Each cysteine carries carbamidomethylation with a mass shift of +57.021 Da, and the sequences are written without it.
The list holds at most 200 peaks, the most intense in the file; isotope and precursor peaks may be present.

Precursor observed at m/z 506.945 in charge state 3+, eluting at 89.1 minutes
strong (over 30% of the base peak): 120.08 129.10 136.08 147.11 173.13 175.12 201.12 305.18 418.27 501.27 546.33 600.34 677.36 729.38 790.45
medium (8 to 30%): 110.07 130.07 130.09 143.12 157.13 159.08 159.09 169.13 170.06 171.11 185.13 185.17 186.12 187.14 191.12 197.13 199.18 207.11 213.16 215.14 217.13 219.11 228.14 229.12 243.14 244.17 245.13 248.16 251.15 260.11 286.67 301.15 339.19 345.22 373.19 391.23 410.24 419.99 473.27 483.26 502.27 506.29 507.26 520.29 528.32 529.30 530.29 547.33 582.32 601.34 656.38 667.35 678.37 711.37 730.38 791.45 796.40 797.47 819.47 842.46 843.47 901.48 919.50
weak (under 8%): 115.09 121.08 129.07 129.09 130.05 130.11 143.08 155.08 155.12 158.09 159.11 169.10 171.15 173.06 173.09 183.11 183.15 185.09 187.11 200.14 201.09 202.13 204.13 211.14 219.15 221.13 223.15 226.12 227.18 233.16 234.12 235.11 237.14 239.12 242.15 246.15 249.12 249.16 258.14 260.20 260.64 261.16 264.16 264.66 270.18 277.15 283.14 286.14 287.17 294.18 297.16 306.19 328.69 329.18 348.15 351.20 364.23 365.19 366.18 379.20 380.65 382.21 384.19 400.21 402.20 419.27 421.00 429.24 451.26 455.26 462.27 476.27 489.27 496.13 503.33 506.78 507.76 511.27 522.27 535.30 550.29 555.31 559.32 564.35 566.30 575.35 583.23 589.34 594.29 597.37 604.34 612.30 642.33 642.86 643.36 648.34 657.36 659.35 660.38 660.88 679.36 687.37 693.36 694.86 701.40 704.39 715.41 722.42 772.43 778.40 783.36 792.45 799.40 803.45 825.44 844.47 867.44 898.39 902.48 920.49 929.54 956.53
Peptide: DGKTVVELMQLGTK (confident, 99%)
Mods: none | Formula: C65H115N17O22S | Monoisotopic mass: 1517.8123 Da | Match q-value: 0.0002 | Neutral mass: 1517.813 Da | Residues the ladder does not order: D1-G2
Annotation:
y(1) +K	147.11
y(2) +T	248.16
y(3) +G	305.18
y(4) +L	418.27
y(5) +Q	546.33
y(6) +M	677.36
y(7) +L	790.45
y(8) +E	919.50
y(10)²⁺ +VV	559.32
b(2) +DG	173.06
b(3) +K	301.15
b(4) +T	402.20
b(5) +V	501.27
b(6) +V	600.34
b(7) +E	729.38
b(7)²⁺	365.19
b(8) +L	842.46
y(1)-H2O	129.10
y(1)-NH3	130.09
y(3)-H2O	287.17
y(4)-NH3²⁺	201.12
y(5)-H2O	528.32
y(5)-NH3	529.30
y(5)-H2O²⁺	264.66
y(6)-H2O	659.35
y(8)-H2O	901.48
b(3)-H2O	283.14
b(4)-H2O	384.19
b(5)-H2O	483.26
b(6)-H2O	582.32
b(7)-H2O	711.37
b(8)-NH3	825.44
a(5)	473.27
internal LMQ	373.19
y(3) iso1	306.19
y(4) iso1	419.27
b(5) iso1	502.27
y(5) iso1	547.33
b(6) iso1	601.34
y(6) iso1	678.37
b(7) iso1	730.38
y(8)-H2O iso1	902.48

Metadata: Protein cleavage by trypsin.